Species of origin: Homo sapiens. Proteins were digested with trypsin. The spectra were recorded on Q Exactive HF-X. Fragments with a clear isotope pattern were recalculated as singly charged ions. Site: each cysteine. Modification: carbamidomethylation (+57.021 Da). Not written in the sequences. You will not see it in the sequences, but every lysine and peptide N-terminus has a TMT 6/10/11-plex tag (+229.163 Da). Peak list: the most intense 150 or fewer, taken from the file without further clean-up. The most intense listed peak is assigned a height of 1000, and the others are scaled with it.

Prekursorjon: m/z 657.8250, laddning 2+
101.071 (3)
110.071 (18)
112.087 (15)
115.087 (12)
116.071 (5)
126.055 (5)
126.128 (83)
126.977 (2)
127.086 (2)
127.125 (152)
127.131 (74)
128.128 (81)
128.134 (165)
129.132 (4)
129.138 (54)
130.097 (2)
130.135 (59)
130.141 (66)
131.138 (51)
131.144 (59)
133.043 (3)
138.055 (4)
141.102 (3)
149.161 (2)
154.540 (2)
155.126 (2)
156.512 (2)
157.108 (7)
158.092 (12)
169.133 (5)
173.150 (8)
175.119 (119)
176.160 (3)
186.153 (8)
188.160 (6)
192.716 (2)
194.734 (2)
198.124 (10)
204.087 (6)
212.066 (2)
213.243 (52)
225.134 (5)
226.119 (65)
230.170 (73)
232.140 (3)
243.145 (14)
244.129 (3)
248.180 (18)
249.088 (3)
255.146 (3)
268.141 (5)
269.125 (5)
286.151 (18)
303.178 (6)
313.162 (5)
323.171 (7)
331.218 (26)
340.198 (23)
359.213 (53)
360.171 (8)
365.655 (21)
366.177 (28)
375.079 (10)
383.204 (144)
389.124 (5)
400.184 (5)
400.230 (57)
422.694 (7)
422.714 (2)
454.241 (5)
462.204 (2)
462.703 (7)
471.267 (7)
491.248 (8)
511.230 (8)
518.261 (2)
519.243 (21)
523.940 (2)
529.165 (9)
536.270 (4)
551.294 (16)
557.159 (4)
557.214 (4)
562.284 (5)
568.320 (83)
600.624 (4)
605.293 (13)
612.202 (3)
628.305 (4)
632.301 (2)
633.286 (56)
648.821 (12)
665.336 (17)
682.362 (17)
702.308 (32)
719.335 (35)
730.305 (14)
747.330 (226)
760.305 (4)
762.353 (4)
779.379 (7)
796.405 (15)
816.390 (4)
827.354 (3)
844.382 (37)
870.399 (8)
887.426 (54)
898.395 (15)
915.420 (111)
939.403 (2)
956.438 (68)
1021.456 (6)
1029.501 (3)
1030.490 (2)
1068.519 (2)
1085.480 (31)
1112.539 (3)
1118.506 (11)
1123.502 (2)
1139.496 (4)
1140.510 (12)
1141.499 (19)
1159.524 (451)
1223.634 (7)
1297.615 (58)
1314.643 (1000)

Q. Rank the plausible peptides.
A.
1) ECNNPAPQR (prob. 99%)

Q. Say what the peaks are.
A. 1314.643 = precursor | 747.330 = b4 | 128.134 = reporter ion | 127.125 = reporter ion | 383.204 = y3-17 | 175.119 = y1 | 915.420 = b6 | 126.128 = reporter ion | 568.320 = y5 | 128.128 = reporter ion | 127.131 = reporter ion | 230.170 = tag ion | 956.438 = y8 | 130.141 = reporter ion | 130.135 = reporter ion | 131.144 = reporter ion | 400.230 = y3 | 633.286 = b3 | 887.426 = a6 | 129.138 = reporter ion | 359.213 = b1 | 131.138 = reporter ion | 844.382 = b5 | 719.335 = a4 | 331.218 = a1 | 519.243 = b2 | 286.151 = y2-17 | 665.336 = y6-17 | 682.362 = y6 | 551.294 = y5-17 | 796.405 = y7 | 898.395 = b6-17 | 112.087 = Imm-R-17 | 730.305 = b4-17 | 605.293 = a3 | 648.821 = precursor-18(2+) | 158.092 = y1-17 | 491.248 = a2 | 471.267 = y4 | 157.108 = y1-18 | 779.379 = y7-17 | 303.178 = y2 | 389.124 = int(CNN) | 454.241 = y4-17 | 816.390 = a5 | 129.132 = reporter ion | 827.354 = b5-17 | 101.071 = Imm-Q | 133.043 = Imm-C(cam) | 939.403 = y8-17 | 1123.502 = b8-17

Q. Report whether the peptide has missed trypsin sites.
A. Missed cleavages: none.